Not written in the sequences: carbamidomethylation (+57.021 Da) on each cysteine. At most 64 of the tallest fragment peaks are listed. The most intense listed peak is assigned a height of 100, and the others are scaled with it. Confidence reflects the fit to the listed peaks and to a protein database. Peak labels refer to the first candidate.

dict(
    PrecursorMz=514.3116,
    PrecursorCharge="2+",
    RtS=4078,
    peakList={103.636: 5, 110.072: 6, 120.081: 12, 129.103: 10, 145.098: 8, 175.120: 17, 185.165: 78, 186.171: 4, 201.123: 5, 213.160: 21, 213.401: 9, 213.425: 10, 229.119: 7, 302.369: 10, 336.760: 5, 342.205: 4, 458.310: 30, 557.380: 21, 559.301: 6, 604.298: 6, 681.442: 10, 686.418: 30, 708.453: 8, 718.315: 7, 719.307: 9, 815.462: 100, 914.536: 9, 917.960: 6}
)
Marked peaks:
  175.120 y1 +R
  458.310 y4 +GII
  557.380 y5 +V
  686.418 y6 +E
  815.462 y7 +E
  914.536 y8 +V
  213.160 b2 +LV
  342.205 b3 +E
  185.165 a2
  201.123 internal VE-CO
  229.119 internal VE
  186.171 a2 M+1
Proposed peptides:
  LVEEVGIIR, 99%
PTMs: none; Calculated mass: 1026.6073 Da; Protein: Protein SOV1, mitochondrial (SOV1, Q04748); Residues: 359-367; Protein's organism: Saccharomyces cerevisiae; Observed mass: 1026.609 Da

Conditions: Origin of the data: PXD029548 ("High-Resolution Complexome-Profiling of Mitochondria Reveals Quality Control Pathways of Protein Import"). In terms of species, the sample is from Saccharomyces cerevisiae. Experimental condition: material: isolated mitochondria; extract: digitonin-solubilised protein complexes, blue native gel slice; fraction: gel slice 113. Digested with trypsin. Measured on Orbitrap Exploris 480.